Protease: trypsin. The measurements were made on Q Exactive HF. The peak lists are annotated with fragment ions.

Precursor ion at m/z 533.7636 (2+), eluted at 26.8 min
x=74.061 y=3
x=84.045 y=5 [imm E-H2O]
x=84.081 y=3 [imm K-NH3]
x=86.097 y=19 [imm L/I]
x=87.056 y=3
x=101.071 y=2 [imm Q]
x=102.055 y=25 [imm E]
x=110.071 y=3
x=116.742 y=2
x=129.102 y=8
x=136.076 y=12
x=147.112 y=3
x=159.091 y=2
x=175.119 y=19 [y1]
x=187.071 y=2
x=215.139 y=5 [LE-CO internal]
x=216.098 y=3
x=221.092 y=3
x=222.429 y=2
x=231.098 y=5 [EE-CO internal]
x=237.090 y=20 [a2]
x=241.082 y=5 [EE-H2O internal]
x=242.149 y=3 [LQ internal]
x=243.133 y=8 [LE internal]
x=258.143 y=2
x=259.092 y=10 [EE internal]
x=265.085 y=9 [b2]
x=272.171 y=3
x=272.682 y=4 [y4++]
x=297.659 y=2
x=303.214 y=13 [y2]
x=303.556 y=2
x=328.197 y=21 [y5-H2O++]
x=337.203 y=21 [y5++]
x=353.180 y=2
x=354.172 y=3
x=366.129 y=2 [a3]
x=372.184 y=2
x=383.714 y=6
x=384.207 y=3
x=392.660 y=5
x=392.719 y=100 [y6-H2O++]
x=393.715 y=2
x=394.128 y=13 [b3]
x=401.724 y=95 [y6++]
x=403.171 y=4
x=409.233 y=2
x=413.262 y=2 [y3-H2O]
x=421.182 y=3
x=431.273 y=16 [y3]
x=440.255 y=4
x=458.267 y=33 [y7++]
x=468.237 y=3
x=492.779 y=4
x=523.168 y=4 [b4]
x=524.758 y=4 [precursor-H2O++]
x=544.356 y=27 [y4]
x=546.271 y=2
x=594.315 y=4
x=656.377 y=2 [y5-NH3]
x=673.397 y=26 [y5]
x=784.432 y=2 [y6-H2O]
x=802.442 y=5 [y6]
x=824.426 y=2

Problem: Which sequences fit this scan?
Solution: C[Trioxidation]LEELQKR
Conf.: 0.90

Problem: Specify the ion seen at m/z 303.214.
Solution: That peak, m/z 303.214, is y2: the last 2 residues (KR), charge 1+.

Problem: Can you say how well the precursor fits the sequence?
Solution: The m/z calculates to 533.7635, so the error is +0.2 ppm.

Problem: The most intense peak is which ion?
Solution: The signal at m/z 392.719 is annotated y6-H2O++: the last 6 residues (EELQKR), charge 2+ after loss of water.